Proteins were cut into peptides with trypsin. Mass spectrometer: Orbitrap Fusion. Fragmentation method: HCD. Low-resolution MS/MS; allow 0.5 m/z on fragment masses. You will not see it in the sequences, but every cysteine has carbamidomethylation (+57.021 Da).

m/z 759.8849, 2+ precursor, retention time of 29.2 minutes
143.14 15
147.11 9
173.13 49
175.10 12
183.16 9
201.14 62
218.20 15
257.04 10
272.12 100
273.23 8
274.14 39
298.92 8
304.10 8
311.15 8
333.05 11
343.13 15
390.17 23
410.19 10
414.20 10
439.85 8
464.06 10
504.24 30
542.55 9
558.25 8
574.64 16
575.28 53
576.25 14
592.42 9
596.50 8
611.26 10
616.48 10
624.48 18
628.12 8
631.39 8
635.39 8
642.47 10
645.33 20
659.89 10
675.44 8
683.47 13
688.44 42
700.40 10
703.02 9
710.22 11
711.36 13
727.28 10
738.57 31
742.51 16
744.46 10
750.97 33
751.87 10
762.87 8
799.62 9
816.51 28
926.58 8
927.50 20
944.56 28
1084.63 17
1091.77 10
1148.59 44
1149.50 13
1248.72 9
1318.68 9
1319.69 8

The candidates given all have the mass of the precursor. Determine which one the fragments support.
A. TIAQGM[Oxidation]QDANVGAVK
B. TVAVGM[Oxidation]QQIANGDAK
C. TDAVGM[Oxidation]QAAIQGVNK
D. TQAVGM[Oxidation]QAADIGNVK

Which one? B, TVAVGM[Oxidation]QQIANGDAK.

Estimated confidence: very high
Interpreted peaks: y1+ = 147.11, a2+ = 173.13, b2-H2O+ = 183.16, b2+ = 201.14, y2+ = 218.20, b3+ = 272.12, y4+ = 390.17, b5-H2O+ = 410.19, y5+ = 504.24, y6+ or b6+ = 575.28, y12++ = 624.48, y13++ = 659.89, a7+ = 675.44, y7+ = 688.44, precursor-H2O++ = 750.97, y8+ = 816.51, b9-NH3+ or y9-NH3+ = 927.50, b9+ or y9+ = 944.56, y11+ = 1148.59, y11+ isotope = 1149.50, y13+ = 1318.68, y13+ isotope = 1319.69